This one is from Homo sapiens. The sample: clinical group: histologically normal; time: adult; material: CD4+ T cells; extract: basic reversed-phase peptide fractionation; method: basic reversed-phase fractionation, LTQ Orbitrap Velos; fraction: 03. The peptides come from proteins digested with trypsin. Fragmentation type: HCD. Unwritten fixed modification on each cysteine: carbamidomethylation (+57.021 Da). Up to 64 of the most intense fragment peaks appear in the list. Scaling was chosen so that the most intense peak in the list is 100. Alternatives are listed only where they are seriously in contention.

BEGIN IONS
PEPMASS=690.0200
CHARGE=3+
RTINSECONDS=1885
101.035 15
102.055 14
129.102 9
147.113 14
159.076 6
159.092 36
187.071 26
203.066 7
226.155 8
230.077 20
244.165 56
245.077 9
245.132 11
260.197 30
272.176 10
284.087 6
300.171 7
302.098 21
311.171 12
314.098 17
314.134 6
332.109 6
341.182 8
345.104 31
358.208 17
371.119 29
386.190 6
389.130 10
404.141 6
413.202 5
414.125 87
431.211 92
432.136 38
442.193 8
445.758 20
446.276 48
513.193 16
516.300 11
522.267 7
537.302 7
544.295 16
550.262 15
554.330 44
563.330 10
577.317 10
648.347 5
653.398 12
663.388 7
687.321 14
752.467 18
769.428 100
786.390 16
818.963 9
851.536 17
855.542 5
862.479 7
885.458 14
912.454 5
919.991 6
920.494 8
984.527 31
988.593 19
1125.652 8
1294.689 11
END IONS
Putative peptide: (carb)-GEDSVPDTVHHVVVPVNPK [0.99]
Calculated mass: 2067.0385 Da; Error: -0.2 ppm; Cleavages seen: 15 of 18; Source protein: ATP-dependent RNA helicase DDX1 (DDX1, Q92499); Residues: 433-451; Protein's organism: Homo sapiens
Annotation: y(1)+ = 147.113; y(2)+ = 244.165; y(3)+ = 358.208; y(5)+ = 554.330; y(6)+ = 653.398; y(7)+ = 752.467; y(8)+ = 851.536; y(9)+ = 988.593; y(10)+ = 1125.652; y(10)++ = 563.330; y(12)++ = 663.388; y(14)++ = 769.428; y(15)++ = 818.963; y(16)++ = 862.479; y(17)++ = 919.991; b(1)+ = 101.035; b(2)+ = 230.077; b(3)+ = 345.104; b(4)+ = 432.136; y(1)-H2O+ = 129.102; y(2)-H2O+ = 226.155; y(3)-NH3+ = 341.182; y(5)-NH3+ = 537.302; b(4)-H2O+ = 414.125; b(5)-H2O+ = 513.193; a(4)+ = 404.141; internal DS = 203.066; internal ED = 245.077; internal PVN = 311.171; internal EDS-H2O = 314.098; internal PDT = 314.134; internal EDS = 332.109; internal VPDT = 413.202; internal PDTVH = 550.262; internal PDTVHH = 687.321; imm(E) = 102.055; y(17)++ isotope = 920.494